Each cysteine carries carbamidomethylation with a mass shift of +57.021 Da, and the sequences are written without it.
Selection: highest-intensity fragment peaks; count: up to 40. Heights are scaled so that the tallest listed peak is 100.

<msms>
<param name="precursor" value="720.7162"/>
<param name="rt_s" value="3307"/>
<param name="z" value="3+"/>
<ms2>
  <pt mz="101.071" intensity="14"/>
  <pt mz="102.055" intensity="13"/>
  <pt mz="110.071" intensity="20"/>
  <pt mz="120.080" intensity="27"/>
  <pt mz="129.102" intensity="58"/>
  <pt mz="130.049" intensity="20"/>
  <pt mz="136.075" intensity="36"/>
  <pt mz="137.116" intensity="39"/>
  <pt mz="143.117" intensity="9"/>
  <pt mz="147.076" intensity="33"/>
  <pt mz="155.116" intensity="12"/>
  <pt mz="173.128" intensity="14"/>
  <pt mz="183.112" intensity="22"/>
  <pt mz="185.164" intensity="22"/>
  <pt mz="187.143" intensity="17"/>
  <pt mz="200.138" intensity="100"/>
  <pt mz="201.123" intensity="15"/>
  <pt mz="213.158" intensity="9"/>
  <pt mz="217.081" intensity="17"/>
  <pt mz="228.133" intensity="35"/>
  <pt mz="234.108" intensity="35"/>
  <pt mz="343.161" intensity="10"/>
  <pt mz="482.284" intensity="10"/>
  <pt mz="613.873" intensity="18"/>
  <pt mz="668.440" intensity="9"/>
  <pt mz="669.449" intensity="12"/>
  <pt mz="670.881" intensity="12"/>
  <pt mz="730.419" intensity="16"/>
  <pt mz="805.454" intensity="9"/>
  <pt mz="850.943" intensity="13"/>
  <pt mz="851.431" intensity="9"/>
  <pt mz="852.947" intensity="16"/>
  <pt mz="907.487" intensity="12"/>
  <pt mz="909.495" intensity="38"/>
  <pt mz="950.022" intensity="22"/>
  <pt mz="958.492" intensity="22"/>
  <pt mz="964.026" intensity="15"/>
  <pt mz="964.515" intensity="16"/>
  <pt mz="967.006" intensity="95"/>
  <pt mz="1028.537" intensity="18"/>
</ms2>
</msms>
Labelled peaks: y1 +Q (147.076), y2 +S (234.108), y6 (730.419), y14^2 (852.947), y15^2 +I (909.495), y16^2 +D (967.006), b2 +NL (228.133), b3 +D (343.161), b14^2 (850.943), b15^2 +L (907.487), b16^2 +I (964.026), y1-17 (130.049), y2-17 (217.081), y16-17^2 (958.492), a2 (200.138), IS-28 internal (173.128), IS-18 internal (183.112), IS internal (201.123), imm(Q) (101.071), imm(E) (102.055), imm(Y) (136.075)
Sequence: NLDIERPTYTNLNRLISQ
Certainty: fairly confident, 90%
Formula: C93H154N28O31
Precursor mass error: -3.1 ppm
Share of listed intensity explained: 63%

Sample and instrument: Sample origin: Homo sapiens. Conditions of this sample: material: cell lysate; method: SILAC, Q Exactive; silac pair: MCF-10A vs MCF-7. The fragmentation method was HCD.